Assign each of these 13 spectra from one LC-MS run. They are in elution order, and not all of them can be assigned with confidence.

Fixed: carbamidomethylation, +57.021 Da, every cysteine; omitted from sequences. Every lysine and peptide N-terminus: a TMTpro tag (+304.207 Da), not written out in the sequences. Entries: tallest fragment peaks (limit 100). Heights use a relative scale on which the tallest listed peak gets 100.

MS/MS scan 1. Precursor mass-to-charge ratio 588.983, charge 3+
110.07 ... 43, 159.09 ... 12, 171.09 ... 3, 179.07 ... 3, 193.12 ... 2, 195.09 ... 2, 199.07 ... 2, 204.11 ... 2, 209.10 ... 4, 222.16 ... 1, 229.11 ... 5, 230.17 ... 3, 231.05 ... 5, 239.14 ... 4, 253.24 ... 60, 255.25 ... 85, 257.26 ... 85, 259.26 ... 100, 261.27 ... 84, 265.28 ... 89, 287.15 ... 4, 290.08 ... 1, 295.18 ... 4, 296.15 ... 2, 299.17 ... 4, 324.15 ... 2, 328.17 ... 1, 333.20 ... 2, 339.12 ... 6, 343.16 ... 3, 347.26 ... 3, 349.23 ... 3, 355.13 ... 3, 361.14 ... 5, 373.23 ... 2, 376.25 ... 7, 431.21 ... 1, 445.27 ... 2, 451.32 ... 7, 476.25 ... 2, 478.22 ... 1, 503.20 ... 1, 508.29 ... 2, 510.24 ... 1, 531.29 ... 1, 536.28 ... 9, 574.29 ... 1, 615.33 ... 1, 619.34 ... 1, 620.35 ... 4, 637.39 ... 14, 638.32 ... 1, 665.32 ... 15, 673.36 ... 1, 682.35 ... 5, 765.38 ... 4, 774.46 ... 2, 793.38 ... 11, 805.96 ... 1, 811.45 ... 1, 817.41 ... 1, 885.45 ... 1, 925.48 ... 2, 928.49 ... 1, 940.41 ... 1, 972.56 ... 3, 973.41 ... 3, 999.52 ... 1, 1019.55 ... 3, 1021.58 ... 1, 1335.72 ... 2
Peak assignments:
| m/z | ion |
|---|---|
| 451.32 | y1 +K |
| 637.39 | y2 +W |
| 774.46 | y3 +H |
| 972.56 | y5 +PT |
| 615.33 | y7++ +EQ |
| 376.25 | b1 +A |
| 536.28 | b2 +C |
| 665.32 | b3 +E |
| 793.38 | b4 +Q |
| 508.29 | a2 |
| 110.07 | imm H |
| 159.09 | imm W |
Possible identities:
1. ACEQPTHWK [99%]
Molecular formula: C66[13C]14H123N17[15N]4O21S

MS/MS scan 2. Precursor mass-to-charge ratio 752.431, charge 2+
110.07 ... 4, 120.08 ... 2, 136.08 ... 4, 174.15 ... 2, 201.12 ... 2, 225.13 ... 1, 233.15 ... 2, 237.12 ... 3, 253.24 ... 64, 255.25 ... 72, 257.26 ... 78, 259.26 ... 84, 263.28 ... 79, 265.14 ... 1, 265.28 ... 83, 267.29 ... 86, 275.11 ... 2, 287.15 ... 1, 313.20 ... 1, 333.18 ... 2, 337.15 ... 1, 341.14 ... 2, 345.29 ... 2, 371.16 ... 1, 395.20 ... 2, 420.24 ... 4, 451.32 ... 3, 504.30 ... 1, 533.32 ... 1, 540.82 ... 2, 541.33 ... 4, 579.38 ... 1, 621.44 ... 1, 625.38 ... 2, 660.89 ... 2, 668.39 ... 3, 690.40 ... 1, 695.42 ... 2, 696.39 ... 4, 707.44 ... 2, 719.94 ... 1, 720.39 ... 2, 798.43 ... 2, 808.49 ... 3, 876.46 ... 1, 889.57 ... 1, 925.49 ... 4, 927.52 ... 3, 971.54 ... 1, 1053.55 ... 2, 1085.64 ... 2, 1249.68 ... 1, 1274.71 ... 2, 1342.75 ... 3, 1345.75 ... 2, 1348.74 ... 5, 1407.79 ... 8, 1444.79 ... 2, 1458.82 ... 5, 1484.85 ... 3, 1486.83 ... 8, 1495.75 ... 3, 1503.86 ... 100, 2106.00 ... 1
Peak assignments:
| m/z | ion |
|---|---|
| 451.32 | y1 +K |
| 579.38 | y2 +Q |
| 707.44 | y3 +Q |
| 808.49 | y4 +T |
| 971.54 | y5 +Y |
| 420.24 | b1 +D |
| 533.32 | b2 +L |
| 696.39 | b3 +Y |
| 925.49 | b5 +TQ |
| 1053.55 | b6 +Q |
| 690.40 | y3-NH3 |
| 668.39 | a3 |
| 1503.86 | parent |
| 136.08 | imm Y |
Possible identities:
1. DLYTQQK [90%]
Molecular formula: C55[13C]14H112N12[15N]4O20

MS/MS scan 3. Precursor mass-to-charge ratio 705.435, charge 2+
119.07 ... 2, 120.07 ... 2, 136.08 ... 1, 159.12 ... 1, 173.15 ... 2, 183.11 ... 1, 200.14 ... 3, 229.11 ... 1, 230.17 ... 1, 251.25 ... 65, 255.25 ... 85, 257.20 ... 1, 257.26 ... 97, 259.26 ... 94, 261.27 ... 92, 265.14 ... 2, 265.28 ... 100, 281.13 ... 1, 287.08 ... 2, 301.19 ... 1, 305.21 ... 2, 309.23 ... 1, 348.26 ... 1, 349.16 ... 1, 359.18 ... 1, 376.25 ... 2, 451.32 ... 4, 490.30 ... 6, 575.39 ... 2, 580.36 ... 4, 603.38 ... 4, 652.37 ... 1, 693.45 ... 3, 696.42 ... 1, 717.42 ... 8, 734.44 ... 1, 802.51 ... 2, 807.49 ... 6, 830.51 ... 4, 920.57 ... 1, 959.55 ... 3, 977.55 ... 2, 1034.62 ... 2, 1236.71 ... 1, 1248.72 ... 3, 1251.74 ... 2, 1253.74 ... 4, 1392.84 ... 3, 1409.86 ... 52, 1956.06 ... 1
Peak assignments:
| m/z | ion |
|---|---|
| 451.32 | y1 +K |
| 580.36 | y2 +E |
| 693.45 | y3 +L |
| 807.49 | y4 +N |
| 920.57 | y5 +L |
| 1034.62 | y6 +N |
| 376.25 | b1 +A |
| 490.30 | b2 +N |
| 603.38 | b3 +L |
| 717.42 | b4 +N |
| 830.51 | b5 +L |
| 959.55 | b6 +E |
| 348.26 | a1 |
| 575.39 | a3 |
| 802.51 | a5 |
| 696.42 | parent-H2O++ |
| 1409.86 | parent |
Possible identities:
1. ANLNLEK [60%]
2. ANINIEK [30%]

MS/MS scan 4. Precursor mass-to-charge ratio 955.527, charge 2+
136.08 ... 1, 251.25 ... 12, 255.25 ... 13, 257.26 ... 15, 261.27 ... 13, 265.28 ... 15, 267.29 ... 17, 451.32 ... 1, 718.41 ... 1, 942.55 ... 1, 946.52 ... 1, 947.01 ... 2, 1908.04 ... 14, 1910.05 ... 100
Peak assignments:
| m/z | ion |
|---|---|
| 451.32 | y1 +K |
| 942.55 | y5 |
| 718.41 | b4 |
| 946.52 | parent-H2O++ |
| 947.01 | parent-NH3++ |
| 1910.05 | parent |
| 136.08 | imm Y |
Possible identities:
1. NAVESYTYNIK [90%]
Molecular formula: C74[13C]14H138N16[15N]4O26

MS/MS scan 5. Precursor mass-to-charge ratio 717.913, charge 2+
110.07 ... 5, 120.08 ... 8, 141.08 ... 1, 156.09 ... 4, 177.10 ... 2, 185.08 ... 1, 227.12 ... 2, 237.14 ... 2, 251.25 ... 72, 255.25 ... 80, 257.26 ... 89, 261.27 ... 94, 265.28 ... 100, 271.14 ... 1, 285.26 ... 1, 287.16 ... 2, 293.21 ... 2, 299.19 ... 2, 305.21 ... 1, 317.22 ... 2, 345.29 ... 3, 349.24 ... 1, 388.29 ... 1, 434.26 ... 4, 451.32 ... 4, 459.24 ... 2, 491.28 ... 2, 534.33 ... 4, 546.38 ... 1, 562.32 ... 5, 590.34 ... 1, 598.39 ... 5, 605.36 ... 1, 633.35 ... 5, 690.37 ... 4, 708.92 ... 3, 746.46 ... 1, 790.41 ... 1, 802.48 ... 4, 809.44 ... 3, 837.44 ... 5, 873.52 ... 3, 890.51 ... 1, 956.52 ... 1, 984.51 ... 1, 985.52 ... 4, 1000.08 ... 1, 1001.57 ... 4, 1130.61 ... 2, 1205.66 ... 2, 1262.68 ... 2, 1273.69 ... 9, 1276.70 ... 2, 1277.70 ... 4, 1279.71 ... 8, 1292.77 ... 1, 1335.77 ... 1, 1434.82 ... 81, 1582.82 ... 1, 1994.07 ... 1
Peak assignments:
| m/z | ion |
|---|---|
| 451.32 | y1 +K |
| 598.39 | y2 +F |
| 802.48 | y4 +GF |
| 873.52 | y5 +A |
| 1001.57 | y7 +GA |
| 434.26 | b1 +E |
| 491.28 | b2 +G |
| 562.32 | b3 +A |
| 633.35 | b4 +A |
| 690.37 | b5 +G |
| 837.44 | b6 +F |
| 984.51 | b7 +F |
| 534.33 | a3 |
| 605.36 | a4 |
| 956.52 | a7 |
| 708.92 | parent-H2O++ |
| 1434.82 | parent |
| 120.08 | imm F |
| 305.21 | intact tag |
Possible identities:
1. EGAAGFFK [90%]
Molecular formula: C55[13C]14H105N11[15N]4O17

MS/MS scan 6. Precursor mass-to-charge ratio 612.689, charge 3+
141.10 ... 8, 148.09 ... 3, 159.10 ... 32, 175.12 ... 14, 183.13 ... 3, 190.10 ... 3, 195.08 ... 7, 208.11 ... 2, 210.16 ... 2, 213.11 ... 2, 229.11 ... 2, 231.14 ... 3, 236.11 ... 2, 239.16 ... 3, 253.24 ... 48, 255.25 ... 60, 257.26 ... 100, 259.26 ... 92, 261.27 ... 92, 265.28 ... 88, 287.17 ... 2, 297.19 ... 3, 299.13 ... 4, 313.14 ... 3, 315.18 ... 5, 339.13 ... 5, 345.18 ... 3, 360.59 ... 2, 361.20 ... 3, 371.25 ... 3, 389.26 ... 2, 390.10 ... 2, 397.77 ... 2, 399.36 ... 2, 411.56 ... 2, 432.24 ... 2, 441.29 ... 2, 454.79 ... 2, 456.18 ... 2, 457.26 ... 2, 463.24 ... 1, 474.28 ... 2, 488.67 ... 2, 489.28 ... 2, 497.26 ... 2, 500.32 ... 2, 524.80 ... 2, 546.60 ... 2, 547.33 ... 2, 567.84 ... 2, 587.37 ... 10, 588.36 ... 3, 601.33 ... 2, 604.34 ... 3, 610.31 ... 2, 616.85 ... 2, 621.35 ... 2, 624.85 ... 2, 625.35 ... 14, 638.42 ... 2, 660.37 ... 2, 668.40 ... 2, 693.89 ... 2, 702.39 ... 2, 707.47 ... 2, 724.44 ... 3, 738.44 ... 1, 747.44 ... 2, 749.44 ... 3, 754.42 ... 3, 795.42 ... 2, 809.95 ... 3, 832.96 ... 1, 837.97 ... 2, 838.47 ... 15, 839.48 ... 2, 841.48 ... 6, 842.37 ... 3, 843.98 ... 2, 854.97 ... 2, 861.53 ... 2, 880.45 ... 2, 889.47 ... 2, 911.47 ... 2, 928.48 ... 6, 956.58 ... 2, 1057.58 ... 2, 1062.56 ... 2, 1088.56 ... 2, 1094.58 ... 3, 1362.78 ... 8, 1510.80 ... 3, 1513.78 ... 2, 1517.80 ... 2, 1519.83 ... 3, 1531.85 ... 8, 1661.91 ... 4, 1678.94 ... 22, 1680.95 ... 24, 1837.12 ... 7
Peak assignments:
| m/z | ion |
|---|---|
| 175.12 | y1 +R |
| 361.20 | y2 +W |
| 474.28 | y3 +I |
| 587.37 | y4 +L |
| 702.39 | y5 +D |
| 928.48 | y7 +PE |
| 397.77 | b2++ +GK |
| 454.79 | b3++ +N |
| 567.84 | b5++ +PE |
| 625.35 | b6++ +D |
| 1362.78 | b7 +L |
| 738.44 | b8++ +I |
| 457.26 | y3-NH3 |
| 911.47 | y7-NH3 |
| 389.26 | b2-NH3++ |
| 616.85 | b6-NH3++ |
Possible identities:
1. GKNPEDLIWR [90%]
Molecular formula: C71[13C]14H136N18[15N]4O22

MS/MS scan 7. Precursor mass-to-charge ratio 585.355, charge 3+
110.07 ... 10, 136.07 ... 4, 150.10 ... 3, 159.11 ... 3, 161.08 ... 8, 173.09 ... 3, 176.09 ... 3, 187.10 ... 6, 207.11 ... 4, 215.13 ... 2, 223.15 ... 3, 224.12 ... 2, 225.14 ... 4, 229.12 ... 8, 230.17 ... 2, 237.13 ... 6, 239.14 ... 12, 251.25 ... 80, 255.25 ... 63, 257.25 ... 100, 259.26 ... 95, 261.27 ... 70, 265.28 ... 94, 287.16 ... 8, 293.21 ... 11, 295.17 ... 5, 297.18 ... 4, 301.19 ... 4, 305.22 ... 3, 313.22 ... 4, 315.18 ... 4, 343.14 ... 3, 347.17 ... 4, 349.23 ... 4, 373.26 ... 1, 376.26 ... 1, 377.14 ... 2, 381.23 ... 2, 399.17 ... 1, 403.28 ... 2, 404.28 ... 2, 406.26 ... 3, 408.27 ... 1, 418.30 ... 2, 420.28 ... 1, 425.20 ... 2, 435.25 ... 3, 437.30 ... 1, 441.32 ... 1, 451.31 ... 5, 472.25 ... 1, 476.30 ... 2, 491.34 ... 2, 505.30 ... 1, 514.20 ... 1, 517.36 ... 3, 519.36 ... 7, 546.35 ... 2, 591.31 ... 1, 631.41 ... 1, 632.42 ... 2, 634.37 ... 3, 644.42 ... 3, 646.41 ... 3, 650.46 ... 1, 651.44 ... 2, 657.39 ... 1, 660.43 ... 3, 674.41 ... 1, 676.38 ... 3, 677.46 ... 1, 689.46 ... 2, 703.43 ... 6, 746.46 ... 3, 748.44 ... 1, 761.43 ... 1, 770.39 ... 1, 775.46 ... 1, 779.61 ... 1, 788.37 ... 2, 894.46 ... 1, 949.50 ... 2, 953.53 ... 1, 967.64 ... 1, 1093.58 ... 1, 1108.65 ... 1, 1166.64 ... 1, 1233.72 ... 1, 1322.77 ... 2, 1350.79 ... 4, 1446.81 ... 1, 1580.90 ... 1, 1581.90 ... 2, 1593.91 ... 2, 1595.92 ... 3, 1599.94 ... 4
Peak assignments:
| m/z | ion |
|---|---|
| 451.31 | y1 +K |
| 403.28 | y4++ +VVR |
| 1108.65 | y7 +GMD |
| 1350.79 | y9 +LE |
| 404.28 | b1 +V |
| 517.36 | b2 +L |
| 646.41 | b3 +E |
| 703.43 | b4 +G |
| 949.50 | b6 +MD |
| 689.46 | y3-NH3 |
Possible identities:
1. VLEGMDVVRK [90%]
Molecular formula: C65[13C]14H138N16[15N]4O21S

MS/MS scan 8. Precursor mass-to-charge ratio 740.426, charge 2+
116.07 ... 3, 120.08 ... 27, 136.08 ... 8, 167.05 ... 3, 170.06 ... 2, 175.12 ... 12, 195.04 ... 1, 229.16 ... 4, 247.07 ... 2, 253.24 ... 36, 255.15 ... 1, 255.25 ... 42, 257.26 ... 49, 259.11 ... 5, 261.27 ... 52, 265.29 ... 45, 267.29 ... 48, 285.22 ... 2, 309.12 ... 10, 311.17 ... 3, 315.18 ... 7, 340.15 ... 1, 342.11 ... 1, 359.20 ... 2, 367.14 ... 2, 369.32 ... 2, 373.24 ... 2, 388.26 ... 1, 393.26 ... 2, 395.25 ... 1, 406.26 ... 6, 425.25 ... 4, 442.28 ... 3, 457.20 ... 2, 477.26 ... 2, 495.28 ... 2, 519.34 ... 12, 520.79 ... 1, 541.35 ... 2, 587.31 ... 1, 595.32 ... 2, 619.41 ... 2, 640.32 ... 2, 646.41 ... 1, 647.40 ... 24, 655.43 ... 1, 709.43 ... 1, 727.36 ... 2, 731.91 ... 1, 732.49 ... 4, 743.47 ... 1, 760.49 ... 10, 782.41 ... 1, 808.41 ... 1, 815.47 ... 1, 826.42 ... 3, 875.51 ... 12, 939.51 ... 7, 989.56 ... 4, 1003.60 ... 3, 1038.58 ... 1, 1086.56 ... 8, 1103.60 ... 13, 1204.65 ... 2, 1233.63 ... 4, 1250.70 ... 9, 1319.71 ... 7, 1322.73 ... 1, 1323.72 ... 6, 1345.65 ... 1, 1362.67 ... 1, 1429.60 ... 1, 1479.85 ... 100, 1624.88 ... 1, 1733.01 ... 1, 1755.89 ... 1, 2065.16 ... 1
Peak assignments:
| m/z | ion |
|---|---|
| 175.12 | y1 +R |
| 442.28 | y4 +PGL |
| 541.35 | y5 +V |
| 1003.60 | y9 |
| 477.26 | b2 +GD |
| 640.32 | b3 +Y |
| 727.36 | b4 +S |
| 826.42 | b5 +V |
| 939.51 | b6 +L |
| 1038.58 | b7 +V |
| 425.25 | y4-NH3 |
| 808.41 | b5-H2O |
| 731.91 | parent-NH3++ |
| 1479.85 | parent |
| 136.08 | imm Y |
Possible identities:
1. GDYSVLVPGLR [90%]
Molecular formula: C61[13C]7H111N15[15N]2O19

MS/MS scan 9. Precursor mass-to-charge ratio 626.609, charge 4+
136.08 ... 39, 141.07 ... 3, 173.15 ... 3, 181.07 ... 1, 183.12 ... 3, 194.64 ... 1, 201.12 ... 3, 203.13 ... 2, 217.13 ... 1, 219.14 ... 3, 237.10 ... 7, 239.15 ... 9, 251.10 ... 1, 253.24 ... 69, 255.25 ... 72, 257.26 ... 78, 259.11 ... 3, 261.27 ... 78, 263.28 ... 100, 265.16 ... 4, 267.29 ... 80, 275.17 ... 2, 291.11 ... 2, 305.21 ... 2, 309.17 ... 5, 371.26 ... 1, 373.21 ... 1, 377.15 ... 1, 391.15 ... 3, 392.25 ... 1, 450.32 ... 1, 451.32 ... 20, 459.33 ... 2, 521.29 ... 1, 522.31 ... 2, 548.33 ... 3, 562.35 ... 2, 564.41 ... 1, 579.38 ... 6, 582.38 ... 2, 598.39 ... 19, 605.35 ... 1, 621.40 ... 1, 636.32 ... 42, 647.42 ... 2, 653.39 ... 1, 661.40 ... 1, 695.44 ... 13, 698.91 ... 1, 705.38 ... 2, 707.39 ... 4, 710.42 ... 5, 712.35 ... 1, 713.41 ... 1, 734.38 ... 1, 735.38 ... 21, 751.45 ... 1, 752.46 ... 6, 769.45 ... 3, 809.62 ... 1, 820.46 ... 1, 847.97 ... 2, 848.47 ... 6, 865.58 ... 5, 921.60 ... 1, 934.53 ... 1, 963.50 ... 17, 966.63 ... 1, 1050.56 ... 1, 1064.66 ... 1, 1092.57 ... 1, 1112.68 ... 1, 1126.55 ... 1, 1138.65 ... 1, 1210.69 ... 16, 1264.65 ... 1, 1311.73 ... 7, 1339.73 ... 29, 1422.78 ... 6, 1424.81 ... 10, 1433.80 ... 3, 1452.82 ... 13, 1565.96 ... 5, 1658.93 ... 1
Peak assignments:
| m/z | ion |
|---|---|
| 451.32 | y1 +K |
| 579.38 | y2 +Q |
| 710.42 | y3 +M |
| 865.58 | b2 +QK |
| 966.63 | b3 +T |
| 548.33 | b4++ +E |
| 1210.69 | b5 +D |
| 1339.73 | b6 +E |
| 1452.82 | b7 +L |
| 847.97 | b9++ +LE |
| 562.35 | y2-NH3 |
| 1311.73 | a6 |
| 305.21 | intact tag |
Possible identities:
1. QKTEDELLEVMQK [90%]
Molecular formula: C91[13C]21H190N20[15N]6O34S
Probable second peptide in the scan: SEDVLDYGPFK, charge 3, m/z 626.67; its peaks: b2 521.29, y2 598.39, b3 636.32, y3 695.44, b4 735.38, y4 752.46, b5 848.47, b6 963.50, b7 1126.55

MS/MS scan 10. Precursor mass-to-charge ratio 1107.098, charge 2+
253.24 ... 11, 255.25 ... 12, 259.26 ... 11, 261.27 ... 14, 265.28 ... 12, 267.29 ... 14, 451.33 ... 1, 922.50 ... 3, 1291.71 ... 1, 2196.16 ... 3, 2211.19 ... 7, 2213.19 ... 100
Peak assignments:
| m/z | ion |
|---|---|
| 451.33 | y1 +K |
| 1291.71 | y8 |
| 922.50 | b5 |
| 2213.19 | parent |
Possible identities:
1. QNFIDPLQNLCDK [60%]

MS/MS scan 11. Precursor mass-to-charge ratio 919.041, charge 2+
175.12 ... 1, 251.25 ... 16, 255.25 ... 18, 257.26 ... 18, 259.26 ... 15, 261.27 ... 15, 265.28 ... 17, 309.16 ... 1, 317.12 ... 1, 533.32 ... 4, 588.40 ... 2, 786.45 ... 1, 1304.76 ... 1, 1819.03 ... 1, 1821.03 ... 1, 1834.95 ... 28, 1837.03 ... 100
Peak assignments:
| m/z | ion |
|---|---|
| 1304.76 | y9 |
| 533.32 | b2 +LD |
Possible identities:
1. LDPGVIMEQVK [60%]

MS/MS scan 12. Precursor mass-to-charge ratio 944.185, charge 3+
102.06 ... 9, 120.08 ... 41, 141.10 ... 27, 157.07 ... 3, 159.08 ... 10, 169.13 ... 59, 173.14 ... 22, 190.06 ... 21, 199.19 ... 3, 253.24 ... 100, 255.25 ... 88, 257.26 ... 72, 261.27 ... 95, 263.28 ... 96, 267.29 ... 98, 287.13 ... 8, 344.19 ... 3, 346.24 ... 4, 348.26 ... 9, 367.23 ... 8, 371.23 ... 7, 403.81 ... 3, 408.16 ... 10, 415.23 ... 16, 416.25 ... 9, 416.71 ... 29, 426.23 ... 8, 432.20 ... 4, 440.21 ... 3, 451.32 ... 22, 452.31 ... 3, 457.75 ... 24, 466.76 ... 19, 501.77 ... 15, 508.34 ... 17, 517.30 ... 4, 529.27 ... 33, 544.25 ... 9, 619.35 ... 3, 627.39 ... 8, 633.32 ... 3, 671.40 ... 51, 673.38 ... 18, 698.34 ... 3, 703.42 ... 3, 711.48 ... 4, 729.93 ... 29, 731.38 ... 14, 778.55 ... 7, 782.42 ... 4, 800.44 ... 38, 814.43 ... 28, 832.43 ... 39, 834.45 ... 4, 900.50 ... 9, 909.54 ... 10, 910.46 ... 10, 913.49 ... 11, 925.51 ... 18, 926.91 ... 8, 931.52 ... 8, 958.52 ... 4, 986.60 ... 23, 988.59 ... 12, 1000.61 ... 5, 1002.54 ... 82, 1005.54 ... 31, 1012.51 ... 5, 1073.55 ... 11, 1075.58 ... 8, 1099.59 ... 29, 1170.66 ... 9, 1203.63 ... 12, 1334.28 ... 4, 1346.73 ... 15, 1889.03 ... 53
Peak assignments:
| m/z | ion |
|---|---|
| 451.32 | y1 +K |
| 508.34 | y2 +G |
| 671.40 | y3 +Y |
| 800.44 | y4 +E |
| 517.30 | b2 +DP |
| 731.38 | b4 +DV |
| 832.43 | b5 +T |
| 931.52 | b6 +V |
| 1002.54 | b7 +A |
| 1099.59 | b8 +P |
| 814.43 | b5-H2O |
| 913.49 | b6-H2O |
| 344.19 | int PVF |
| 367.23 | int VAPV |
| 415.23 | int APVF |
| 627.39 | int PVFLLG |
| 102.06 | imm E |
| 120.08 | imm F |
Possible identities:
1. DPDVTVAPVFLLGESSVEYGK [99%]
Molecular formula: C117[13C]14H206N24[15N]4O40

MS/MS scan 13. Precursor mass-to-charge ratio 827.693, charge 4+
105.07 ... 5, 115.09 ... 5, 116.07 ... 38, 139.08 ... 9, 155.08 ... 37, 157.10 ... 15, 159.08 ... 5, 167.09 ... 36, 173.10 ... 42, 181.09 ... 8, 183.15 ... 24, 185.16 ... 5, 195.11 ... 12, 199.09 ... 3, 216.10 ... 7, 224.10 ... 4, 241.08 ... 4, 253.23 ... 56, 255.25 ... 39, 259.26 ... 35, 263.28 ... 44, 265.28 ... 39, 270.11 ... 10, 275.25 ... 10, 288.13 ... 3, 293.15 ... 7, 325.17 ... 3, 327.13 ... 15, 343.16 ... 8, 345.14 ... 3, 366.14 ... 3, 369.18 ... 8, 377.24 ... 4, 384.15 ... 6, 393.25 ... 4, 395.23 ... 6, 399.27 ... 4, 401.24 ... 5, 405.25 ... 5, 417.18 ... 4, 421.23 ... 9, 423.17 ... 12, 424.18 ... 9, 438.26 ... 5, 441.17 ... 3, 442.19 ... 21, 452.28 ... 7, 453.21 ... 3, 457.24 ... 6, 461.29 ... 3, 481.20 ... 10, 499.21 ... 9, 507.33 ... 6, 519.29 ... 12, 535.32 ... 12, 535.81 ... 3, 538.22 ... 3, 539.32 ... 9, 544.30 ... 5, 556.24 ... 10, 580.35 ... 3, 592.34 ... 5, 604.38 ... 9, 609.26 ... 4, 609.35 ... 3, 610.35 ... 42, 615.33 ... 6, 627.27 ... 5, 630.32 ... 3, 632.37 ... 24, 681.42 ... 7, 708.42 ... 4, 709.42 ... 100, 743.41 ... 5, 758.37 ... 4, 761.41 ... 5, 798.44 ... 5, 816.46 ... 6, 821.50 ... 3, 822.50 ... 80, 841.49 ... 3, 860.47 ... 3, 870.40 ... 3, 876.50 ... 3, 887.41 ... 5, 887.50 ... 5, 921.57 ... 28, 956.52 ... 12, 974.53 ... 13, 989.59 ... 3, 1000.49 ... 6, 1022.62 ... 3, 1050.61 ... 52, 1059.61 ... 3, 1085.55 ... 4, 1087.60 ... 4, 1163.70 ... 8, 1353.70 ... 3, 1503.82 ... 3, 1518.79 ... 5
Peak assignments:
| m/z | ion |
|---|---|
| 116.07 | y1 +P |
| 173.10 | y2 +G |
| 345.14 | y4 +GD |
| 442.19 | y5 +P |
| 499.21 | y6 +G |
| 556.24 | y7 +G |
| 627.27 | y8 +A |
| 452.28 | b1 +F |
| 539.32 | b2 +S |
| 610.35 | b3 +A |
| 709.42 | b4 +V |
| 822.50 | b5 +L |
| 921.57 | b6 +V |
| 1050.61 | b7 +E |
| 155.08 | y2-H2O |
| 270.11 | y3-H2O |
| 327.13 | y4-H2O |
| 424.18 | y5-H2O |
| 481.20 | y6-H2O |
| 538.22 | y7-H2O |
| 609.26 | y8-H2O |
| 592.34 | b3-H2O |
| 681.42 | a4 |
| 1022.62 | a7 |
| 195.11 | int PP |
| 216.10 | int SQ |
| 343.16 | int PSAS |
| 405.25 | int PPPL |
| 519.29 | int PPPLN |
| 535.32 | int PPLNL |
| 632.37 | int PPPLNL |
Possible identities:
1. FSAVLVEPPPLNLPSASLSSQELAGGPGDGP [90%]
Molecular formula: C142[13C]7H236N34[15N]2O48

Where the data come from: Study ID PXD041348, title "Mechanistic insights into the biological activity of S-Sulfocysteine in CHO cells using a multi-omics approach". Material from Cricetulus griseus was analysed. The sample: run type: fraction series; strain: CHO-K1 GS; material: cells; extract: tryptic peptides, high pH reversed-phase fraction; fraction: fraction 3. enzyme=trypsin. Note that the instrument was timsTOF Pro.